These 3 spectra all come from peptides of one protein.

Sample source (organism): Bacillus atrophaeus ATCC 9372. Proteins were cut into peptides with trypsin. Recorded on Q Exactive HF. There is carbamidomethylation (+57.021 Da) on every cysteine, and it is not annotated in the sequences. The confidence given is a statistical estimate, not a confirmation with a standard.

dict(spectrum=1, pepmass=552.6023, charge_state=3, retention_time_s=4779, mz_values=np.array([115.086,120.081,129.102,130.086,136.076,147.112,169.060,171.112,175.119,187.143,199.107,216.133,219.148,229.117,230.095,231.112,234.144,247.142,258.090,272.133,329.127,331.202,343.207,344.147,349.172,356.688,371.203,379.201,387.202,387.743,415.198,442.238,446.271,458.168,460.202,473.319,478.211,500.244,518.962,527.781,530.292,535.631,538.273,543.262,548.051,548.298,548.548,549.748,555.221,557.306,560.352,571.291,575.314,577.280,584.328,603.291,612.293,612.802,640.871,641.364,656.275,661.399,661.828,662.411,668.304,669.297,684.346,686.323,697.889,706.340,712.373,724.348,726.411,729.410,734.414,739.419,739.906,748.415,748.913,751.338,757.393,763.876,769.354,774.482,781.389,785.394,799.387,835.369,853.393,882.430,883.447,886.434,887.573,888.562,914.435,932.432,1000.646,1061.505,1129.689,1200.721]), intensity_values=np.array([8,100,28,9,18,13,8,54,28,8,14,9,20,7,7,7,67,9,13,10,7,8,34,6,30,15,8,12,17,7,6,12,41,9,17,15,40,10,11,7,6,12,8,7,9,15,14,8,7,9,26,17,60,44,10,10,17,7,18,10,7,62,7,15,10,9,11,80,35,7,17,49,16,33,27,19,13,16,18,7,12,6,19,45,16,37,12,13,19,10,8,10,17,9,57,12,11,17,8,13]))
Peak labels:
- immonium F, 120.081
- b6-H2O, 686.323
- y2, 234.144
- b8-H2O, 914.435
- y6, 724.348
- y5, 577.280
- y4, 478.211
- b7-H2O, 785.394
- y3, 349.172
- y1-H2O, 129.102
- y7, 853.393
- b5-H2O, 571.291
- y4-H2O, 460.202
- b9-H2O, 1061.505
- y10++, 612.293
- y1, 147.112
- y7-H2O, 835.369
- b8, 932.432
- y10-H2O++, 603.291
- int. RDVE, 500.244
- y1-NH3, 130.086
- y2-H2O, 216.133
- b2-H2O, 169.060
- int. VRD, 371.203
- y11++, 661.828
- y6-H2O, 706.340
- b4-H2O, 415.198
- y13++, 763.876
- int. DVE, 344.147
Peptide call: EGFVRDVEFVEDSK (very high, 99%)
Apparently also in the isolation window: TPPCAELIITSGIKR [z=3] - y1 175.119, b2 199.107, y4 473.319, y5 560.352, y6 661.399, b7 769.354, y7 774.482, b8 882.430, y9 1000.646, y10 1129.689, y11 1200.721

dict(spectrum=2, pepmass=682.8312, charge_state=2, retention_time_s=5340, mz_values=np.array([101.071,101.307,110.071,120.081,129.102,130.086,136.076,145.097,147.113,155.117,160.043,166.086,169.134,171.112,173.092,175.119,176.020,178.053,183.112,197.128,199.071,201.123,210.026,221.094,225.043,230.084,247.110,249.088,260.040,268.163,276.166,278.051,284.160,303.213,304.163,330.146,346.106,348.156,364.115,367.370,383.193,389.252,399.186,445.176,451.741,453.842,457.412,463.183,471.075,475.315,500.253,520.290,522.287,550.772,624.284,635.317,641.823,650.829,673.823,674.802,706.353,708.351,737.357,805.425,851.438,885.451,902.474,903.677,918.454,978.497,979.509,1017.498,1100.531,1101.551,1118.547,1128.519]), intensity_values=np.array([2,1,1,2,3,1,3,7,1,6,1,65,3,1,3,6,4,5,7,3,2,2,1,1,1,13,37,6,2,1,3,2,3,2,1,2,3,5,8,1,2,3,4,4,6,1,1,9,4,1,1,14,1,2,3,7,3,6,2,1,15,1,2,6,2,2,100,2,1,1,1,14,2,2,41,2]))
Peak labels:
- y8, 902.474
- y10, 1118.547
- b2, 247.110
- y6, 706.353
- y9, 1017.498
- y4, 520.290
- b4, 463.183
- int. M[Oxidation]TD, 364.115
- y5, 635.317
- b2-CH4SO, 183.112
- y7, 805.425
- prec-CH4SO++, 650.829
- int. M[Oxidation]T, 249.088
- y8++, 451.741
- y1, 175.119
- b3, 348.156
- b4-H2O, 445.176
- b4-CH4SO, 399.186
- int. PV-CO, 169.134
- int. M[Oxidation]TD-H2O, 346.106
- y3, 389.252
- y2, 276.166
- b3-CH4SO, 284.160
- y11-H2O++, 624.284
- int. PV, 197.128
- y10-H2O, 1100.531
- y10-H2O++, 550.772
- int. DPVA, 383.193
- b3-H2O, 330.146
- prec-H2O++, 673.823
- y8-NH3, 885.451
- int. PVA, 268.163
- int. VA, 171.112
- y9-H2O++, 500.253
- int. M[Oxidation]T-CO, 221.094
Peptide call: VM[Oxidation]TDPVADMLTR (very high, 99%)

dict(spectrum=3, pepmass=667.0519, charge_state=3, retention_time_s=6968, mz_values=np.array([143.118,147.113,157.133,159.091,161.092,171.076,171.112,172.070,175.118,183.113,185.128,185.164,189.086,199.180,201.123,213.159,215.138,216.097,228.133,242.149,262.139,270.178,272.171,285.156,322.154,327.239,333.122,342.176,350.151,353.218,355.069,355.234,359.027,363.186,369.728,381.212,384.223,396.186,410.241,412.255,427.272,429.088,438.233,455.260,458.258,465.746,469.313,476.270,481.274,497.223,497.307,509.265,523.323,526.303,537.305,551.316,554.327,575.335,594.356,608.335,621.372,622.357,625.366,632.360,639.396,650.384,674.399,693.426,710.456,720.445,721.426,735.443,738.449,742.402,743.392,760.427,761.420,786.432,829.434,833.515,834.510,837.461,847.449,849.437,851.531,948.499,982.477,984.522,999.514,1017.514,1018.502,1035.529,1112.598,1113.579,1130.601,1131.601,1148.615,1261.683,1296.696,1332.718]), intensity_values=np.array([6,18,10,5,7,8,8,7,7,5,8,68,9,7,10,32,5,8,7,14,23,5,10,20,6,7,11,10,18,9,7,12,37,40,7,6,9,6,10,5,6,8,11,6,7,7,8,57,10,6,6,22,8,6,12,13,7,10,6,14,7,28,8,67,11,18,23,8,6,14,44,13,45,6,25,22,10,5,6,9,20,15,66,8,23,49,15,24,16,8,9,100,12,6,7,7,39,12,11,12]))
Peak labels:
- y10, 1035.529
- a2, 185.164
- y6, 632.360
- y8, 847.449
- y4, 476.270
- y9, 948.499
- b8, 738.449
- b8-NH3, 721.426
- y3, 363.186
- y11, 1148.615
- b2, 213.159
- y7-NH3, 743.392
- b9, 851.531
- y2, 262.139
- y10-H2O++, 509.265
- int. LNG, 285.156
- b9-NH3, 834.510
- b7-NH3, 650.384
- y1, 147.113
- b8-H2O, 720.445
- int. GIA, 242.149
- int. LGIA, 355.234
- b6-NH3, 537.305
- int. NGLG, 342.176
- int. IA-CO, 157.133
- y5, 575.335
- int. LS, 201.123
- b4, 384.223
- b9-H2O, 833.515
- int. ST, 189.086
- y10-NH3, 1018.502
- int. IA, 185.128
- int. ST-H2O, 171.076
- int. SQ, 216.097
- y10-H2O, 1017.514
- a5, 469.313
- int. GL, 171.112
- b6, 554.327
- int. LN, 228.133
- int. NG, 172.070
- y11-H2O isotope, 1131.601
- int. ST-CO, 161.092
- y4-H2O, 458.258
- y11-H2O, 1130.601
- y9-H2O++, 465.746
- y7-H2O, 742.402
- a8, 710.456
- int. GL-CO, 143.118
- y8-H2O, 829.434
- b5, 497.307
- int. GVL, 270.178
- int. LS-H2O, 183.113
- int. LT, 215.138
Peptide call: VLNGLGIAILSTSQGVLTDK (very high, 99%)

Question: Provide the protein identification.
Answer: Small ribosomal subunit protein uS8 (rpsH, A0ABM5M3R0).

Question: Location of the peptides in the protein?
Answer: VMTDPVADMLTR (2-13), EGFVRDVEFVEDSK (43-56), VLNGLGIAILSTSQGVLTDK (97-116).

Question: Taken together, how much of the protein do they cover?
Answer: 46 out of 132 residues (35%).